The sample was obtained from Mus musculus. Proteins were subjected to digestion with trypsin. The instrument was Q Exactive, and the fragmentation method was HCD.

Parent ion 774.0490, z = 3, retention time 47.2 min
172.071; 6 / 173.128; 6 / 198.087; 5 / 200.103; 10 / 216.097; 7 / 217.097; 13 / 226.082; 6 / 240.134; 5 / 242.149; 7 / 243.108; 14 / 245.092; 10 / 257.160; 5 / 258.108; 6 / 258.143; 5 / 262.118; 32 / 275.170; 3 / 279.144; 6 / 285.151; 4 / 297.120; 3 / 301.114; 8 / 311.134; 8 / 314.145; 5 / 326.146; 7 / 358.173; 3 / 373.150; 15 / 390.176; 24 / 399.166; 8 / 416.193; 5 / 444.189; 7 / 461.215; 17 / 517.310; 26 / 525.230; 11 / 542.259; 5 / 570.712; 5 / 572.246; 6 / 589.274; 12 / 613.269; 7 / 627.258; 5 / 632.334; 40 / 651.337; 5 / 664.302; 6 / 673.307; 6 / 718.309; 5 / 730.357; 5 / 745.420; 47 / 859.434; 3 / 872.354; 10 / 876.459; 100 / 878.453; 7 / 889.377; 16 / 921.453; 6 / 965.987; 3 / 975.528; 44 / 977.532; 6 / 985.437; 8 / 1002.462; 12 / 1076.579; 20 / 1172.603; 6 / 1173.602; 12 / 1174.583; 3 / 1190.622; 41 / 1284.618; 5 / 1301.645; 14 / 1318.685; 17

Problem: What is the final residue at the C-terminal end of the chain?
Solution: Lysine, K.

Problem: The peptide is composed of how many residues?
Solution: Number of residues: 19.

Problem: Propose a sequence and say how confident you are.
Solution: FNQAQEGNIQNTVMLDK(gg)QK - secure

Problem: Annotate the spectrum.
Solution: internal GN = 172.071 | internal NT-H2O = 198.087 | internal QA = 200.103 | internal NT = 216.097 | internal IQ = 242.149 | internal NQ = 243.108 | b2-NH3 = 245.092 | y2-H2O = 257.160 | internal QE = 258.108 | y2-NH3 = 258.143 | b2 = 262.118 | y2 = 275.170 | internal EGN = 301.114 | internal NQA = 314.145 | internal DK(gg) = 358.173 | b3-NH3 = 373.150 | b3 = 390.176 | b4-NH3 = 444.189 | b4 = 461.215 | y3 = 517.310 | b5-NH3 = 572.246 | b5 = 589.274 | y4 = 632.334 | y10-NH3++ = 651.337 | b6 = 718.309 | y5 = 745.420 | y6-NH3 = 859.434 | b8-NH3 = 872.354 | y6 = 876.459 | b8 = 889.377 | y15-H2O++ = 921.453 | y16++ = 965.987 | y7 = 975.528 | b9-NH3 = 985.437 | b9 = 1002.462 | y8 = 1076.579 | y9-H2O = 1172.603 | y9-NH3 = 1173.602 | y9 = 1190.622 | y10-NH3 = 1301.645 | y10 = 1318.685

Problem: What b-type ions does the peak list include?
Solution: b2, b3, b4, b5, b6, b8 and b9.